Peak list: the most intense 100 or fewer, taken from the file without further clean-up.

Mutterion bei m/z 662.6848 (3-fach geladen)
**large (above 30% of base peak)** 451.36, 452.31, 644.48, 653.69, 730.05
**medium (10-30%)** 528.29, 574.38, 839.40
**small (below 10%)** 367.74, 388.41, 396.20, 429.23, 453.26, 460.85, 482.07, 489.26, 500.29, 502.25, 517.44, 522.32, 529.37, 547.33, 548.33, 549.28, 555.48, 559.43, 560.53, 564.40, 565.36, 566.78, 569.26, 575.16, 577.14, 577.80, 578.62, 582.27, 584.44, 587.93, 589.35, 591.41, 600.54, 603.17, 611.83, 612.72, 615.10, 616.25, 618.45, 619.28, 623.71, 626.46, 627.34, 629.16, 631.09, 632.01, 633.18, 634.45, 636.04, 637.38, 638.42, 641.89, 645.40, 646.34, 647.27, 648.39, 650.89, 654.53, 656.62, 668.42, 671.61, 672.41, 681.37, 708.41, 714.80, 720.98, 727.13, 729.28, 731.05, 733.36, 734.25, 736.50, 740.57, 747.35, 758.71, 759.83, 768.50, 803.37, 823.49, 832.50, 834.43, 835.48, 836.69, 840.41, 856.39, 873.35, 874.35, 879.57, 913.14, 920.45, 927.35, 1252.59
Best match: VDVDVPDVNIEGPDAK(tmtpro) (confidence 0.99)
PTMs: a TMTpro tag on K16
Molecular formula: C80[13C]7H141N19[15N]2O31
Precursor error: +2.4 ppm
Cleavages seen: 7 of 15
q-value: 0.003
Protein's organism: Homo sapiens
Fragment matches: 730.05 [y11++]; 451.36 [y1]; 528.29 [b5]; 574.38 [y8++]; 839.40 [b8]; 460.85 [y6++]; 429.23 [b4]; 529.37 [b5 M+1]; 840.41 [b8 M+1]; 1252.59 [b12]; 920.45 [y6]; 522.32 [y2]

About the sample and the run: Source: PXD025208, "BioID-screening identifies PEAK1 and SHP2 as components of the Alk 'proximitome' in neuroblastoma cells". Sample species: Homo sapiens. Digestion protease: trypsin. Acquisition: CID on Orbitrap Fusion Lumos. Expect fragment mass errors of up to 0.5 m/z.